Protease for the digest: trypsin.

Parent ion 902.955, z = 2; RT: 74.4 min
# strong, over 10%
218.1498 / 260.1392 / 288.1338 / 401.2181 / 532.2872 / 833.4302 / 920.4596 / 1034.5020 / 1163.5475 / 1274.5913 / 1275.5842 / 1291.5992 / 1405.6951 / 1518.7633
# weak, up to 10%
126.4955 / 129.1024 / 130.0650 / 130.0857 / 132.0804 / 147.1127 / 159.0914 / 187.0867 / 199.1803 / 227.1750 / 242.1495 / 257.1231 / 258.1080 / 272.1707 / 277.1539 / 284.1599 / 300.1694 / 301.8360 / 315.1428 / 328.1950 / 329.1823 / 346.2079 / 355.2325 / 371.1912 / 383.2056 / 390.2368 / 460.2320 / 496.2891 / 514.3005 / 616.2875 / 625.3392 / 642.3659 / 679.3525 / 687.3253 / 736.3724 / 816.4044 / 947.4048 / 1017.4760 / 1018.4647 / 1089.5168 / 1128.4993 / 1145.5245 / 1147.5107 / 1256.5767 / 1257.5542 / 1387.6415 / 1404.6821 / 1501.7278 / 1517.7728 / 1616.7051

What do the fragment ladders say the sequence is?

Taking the precursor at m/z 902.955 with its charge of 2+, we get a neutral mass of 1803.895 Da.

y series, read from the C-terminus, beginning at water plus a proton (19.018):
y1 147.1127: +128.0949 = K
y2 218.1498: +71.0371 = A
y3 346.2079: +128.0581 = Q
y4 532.2872: +186.0793 = W
y5 679.3525: +147.0653 = F
y6 736.3724: +57.0199 = G
y7 833.4302: +97.0578 = P
y8 920.4596: +87.0294 = S
y9 1034.5020: +114.0424 = N
y10 1163.5475: +129.0455 = E
y11 1291.5992: +128.0517 = Q
y12 1404.6821: +113.0829 = L/I
y13 1517.7728: +113.0907 = L/I
The last y ion falls 287.13 short of MH+, which corresponds to a gap, perhaps M + R, or T + W

For the b series, read from the N-terminus and start from a proton (1.007):
b2 288.1338: +287.1265 = a gap, perhaps M + R, or T + W
b3 401.2181: +113.0843 = L/I
b4 514.3005: +113.0824 = L/I
b5 642.3659: +128.0654 = Q

Sequence with mass gaps: <gap 287.1265>LLQENSPGFWQAK. Mass does not tell L from I, so L stands for either.

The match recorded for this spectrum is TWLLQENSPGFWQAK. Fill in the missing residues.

287.1265 Da is TW, whose residues add up to 287.127.
The whole peptide comes to 1803.894 Da, against 1803.895 measured.

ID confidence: 99%
Peak annotations: 147.1127: y1 +K, 218.1498: y2 +A, 346.2079: y3 +Q, 532.2872: y4 +W, 679.3525: y5 +F, 736.3724: y6 +G, 833.4302: y7 +P, 920.4596: y8 +S, 1034.5020: y9 +N, 1163.5475: y10 +E, 1291.5992: y11 +Q, 1404.6821: y12 +L, 1517.7728: y13 +L, 288.1338: b2 +TW, 401.2181: b3 +L, 514.3005: b4 +L, 642.3659: b5 +Q, 129.1024: y1-H2O, 130.0857: y1-NH3, 328.1950: y3-H2O, 329.1823: y3-NH3, 816.4044: y7-NH3, 1017.4760: y9-NH3, 383.2056: b3-H2O, 496.2891: b4-H2O, 625.3392: b5-NH3, 260.1392: a2, 199.1803: LL-CO internal, 227.1750: LL internal, 242.1495: LQ internal, 258.1080: QE internal, 300.1694: WL internal, 315.1428: WQ internal, 355.2325: LLQ internal, 371.1912: LQE internal, 616.2875: PGFWQ internal, 687.3253: PGFWQA internal, 159.0914: immonium W